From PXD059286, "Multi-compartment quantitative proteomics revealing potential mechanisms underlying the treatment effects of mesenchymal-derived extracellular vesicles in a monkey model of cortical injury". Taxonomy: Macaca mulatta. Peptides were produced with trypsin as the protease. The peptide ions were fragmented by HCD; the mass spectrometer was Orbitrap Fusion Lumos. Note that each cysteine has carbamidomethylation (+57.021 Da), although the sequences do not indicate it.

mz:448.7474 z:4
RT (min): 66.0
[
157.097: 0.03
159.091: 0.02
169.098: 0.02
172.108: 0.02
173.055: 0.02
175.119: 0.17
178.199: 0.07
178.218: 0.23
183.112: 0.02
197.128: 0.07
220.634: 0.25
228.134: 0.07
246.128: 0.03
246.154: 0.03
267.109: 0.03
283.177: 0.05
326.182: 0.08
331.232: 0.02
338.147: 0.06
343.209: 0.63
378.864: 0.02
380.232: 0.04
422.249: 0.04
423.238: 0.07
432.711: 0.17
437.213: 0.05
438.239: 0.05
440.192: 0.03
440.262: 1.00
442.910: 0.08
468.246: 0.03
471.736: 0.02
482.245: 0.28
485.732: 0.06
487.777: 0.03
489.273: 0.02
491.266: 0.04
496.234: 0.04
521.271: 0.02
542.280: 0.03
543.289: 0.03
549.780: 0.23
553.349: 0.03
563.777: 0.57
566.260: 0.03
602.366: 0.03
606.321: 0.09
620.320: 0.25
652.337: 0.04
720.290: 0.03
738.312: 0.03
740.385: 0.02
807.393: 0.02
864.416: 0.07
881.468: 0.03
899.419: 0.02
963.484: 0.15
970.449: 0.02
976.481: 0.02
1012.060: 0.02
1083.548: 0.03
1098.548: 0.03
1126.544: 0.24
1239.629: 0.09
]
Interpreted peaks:
175.119 y1 +R
246.154 y2 +A
343.209 y3 +P
172.108 y3++
440.262 y4 +P
220.634 y4++
553.349 y5 +L
157.097 b2 +GV
228.134 b3 +A
496.234 b5 +MH
652.337 b6 +R
864.416 b8 +PD
432.711 b8++
963.484 b9 +V
482.245 b9++
1126.544 b10 +Y
563.777 b10++
1239.629 b11 +L
620.320 b11++
326.182 y3-NH3
422.249 y4-H2O
423.238 y4-NH3
1098.548 a10
169.098 internal PA
Assignment: GVAMHRPDVYLLPPAR, probability 99%
Modifications: none
Elemental formula: C81H130N24O20S
Bonds covered: 12 of 15
Observed mass: 1790.960 Da